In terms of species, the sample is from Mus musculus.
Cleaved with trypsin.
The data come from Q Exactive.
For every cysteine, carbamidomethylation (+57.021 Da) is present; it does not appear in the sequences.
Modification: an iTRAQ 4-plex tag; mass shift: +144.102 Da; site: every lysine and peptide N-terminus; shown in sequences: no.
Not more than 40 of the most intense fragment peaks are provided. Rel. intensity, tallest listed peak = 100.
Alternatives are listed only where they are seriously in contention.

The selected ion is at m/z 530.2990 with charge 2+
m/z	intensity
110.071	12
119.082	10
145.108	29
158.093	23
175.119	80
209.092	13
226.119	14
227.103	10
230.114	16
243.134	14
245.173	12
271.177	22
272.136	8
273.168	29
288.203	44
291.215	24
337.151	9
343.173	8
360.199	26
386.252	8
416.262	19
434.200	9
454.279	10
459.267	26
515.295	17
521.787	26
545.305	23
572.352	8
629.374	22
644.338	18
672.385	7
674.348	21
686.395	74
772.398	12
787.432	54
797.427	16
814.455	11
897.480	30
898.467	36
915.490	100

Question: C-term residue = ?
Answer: Arginine (R).

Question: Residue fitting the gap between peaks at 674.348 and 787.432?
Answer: The difference is 113.084, which corresponds to leucine or isoleucine (L/I), residue mass 113.084.

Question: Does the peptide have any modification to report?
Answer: No.

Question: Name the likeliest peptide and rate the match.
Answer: QLEEQLR
P(correct): 99%
Could also be: -

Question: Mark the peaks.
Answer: y1 175.119, y6 787.432, y2 288.203, whole tag 145.108, b1 273.168, p-17^2 521.787, y1-17 158.093, y4 545.305, y2-17 271.177, y5 674.348, y3 416.262, b4 644.338, b3 515.295, int LE 243.134, b5 772.398, a1 245.173, b2 386.252